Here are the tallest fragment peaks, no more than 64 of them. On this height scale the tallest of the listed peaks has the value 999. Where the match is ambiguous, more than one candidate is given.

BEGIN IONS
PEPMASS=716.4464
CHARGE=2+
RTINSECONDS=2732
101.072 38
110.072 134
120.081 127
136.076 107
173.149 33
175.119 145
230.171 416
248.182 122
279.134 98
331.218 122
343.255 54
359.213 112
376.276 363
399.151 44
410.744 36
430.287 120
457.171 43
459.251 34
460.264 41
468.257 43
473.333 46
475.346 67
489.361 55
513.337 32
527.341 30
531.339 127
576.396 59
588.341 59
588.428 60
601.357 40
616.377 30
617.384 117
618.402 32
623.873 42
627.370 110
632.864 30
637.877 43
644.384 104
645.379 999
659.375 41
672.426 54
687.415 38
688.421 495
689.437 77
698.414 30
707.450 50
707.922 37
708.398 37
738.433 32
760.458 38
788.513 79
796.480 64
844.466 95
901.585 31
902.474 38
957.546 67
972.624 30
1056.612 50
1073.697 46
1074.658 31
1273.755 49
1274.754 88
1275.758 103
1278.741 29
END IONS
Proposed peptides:
- (tmt)-Q(deam)TALAELVK(tmt) (0.98)
Modifications: a TMT 6/10/11-plex tag on the N-terminus, deamidation on Q1 and a TMT 6/10/11-plex tag on K9 | Intensity explained: 29% | Cleavages seen: 7 of 8 | Organism: Rattus norvegicus
Ion assignments: y(1) +K(tmt) (376.276); y(2) +V (475.346); y(3) +L (588.428); y(5) +AE (788.513); y(6) +L (901.585); y(7) +A (972.624); y(8) +T (1073.697); b(1) +(tmt)-Q(deam) (359.213); b(2) +T (460.264); b(4) +AL (644.384); b(6) +AE (844.466); b(7) +L (957.546); b(8) +V (1056.612); a(1) (331.218); precursor-H2O++ (707.450); precursor-NH3++ (707.922); intact tag (230.171)

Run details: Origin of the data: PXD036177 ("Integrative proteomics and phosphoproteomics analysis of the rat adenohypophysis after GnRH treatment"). Taxonomy: Rattus norvegicus. Conditions of this sample: material: adenohypophysis; multiplexed conditions: negative control and GnRH (gonadorelin) treated. The digest was prepared with trypsin. Note that the data were acquired on Q Exactive HF with HCD fragmentation.